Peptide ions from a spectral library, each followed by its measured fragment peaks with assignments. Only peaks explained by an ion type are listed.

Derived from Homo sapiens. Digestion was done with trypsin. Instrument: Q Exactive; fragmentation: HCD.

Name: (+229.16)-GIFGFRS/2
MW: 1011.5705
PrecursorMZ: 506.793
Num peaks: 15
120.0810 999 F immonium
230.1701 752 cleaved tag
245.1242 309 y2-NH3+
287.1914 320 b1+
372.2806 378 a2+
400.2755 499 b2+
454.2660 151 b6++
497.7874 99 parent-H2O++
519.3493 140 a3+
547.3458 334 b3+
596.2820 93 y5-NH3+
604.3655 992 b4+
613.3091 127 y5+
723.4399 289 a5+
751.4357 180 b5+
Probability correct: 98%

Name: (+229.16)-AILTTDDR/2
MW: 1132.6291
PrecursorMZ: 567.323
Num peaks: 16
158.0925 185 y1-NH3+
175.1190 859 y1+
230.1703 999 cleaved tag
273.1192 131 y2-NH3+
273.2123 257 a1+
290.1460 987 y2+
301.2076 627 b1+
386.2957 97 a2+
388.1464 52 y3-NH3+
414.2918 357 b2+
527.3759 255 b3+
628.4237 127 b4+
720.3540 109 y6+
833.4324 69 y7+
844.4973 214 b6+
959.5181 60 b7+
Probability correct: 99%

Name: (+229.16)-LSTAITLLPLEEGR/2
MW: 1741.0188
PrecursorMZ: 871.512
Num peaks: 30
175.1190 209 y1+
183.1493 87 int LP-CO
211.1445 97 int LP
230.1701 999 cleaved tag
232.1403 399 y2+
315.2594 326 a1+
340.1864 114 int PLE
343.2543 430 b1+
361.1832 250 y3+
430.2863 245 b2+
469.2298 73 int PLEE
503.3401 74 a3+
531.3336 226 b3+
574.3773 73 a4+
602.3715 495 b4+
683.3361 108 y6-NH3+
700.3630 318 y6+
715.4557 259 b5+
798.4916 182 b6-H2O+
813.4470 165 y7+
816.5026 421 b6+
911.5757 156 b7-H2O+
926.5281 105 y8+
929.5858 285 b7+
1027.5757 255 y9+
1042.6707 253 b8+
1140.6611 220 y10+
1211.6942 186 y11+
1312.7411 121 y12+
1399.7771 447 y13+
Probability correct: 99%

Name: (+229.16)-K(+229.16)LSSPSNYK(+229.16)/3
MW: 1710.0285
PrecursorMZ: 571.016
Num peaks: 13
136.0755 143 Y immonium
230.1700 999 cleaved tag
294.2175 91 b1++
376.2756 432 y1+
394.2751 162 b3++
437.7904 145 b4++
565.3405 111 parent-NH3+++
586.8553 126 b7++
653.3815 99 y3+
740.4122 120 y4+
837.4686 222 y5+
874.5737 70 b4+
1124.6143 70 y8+
Probability correct: 99%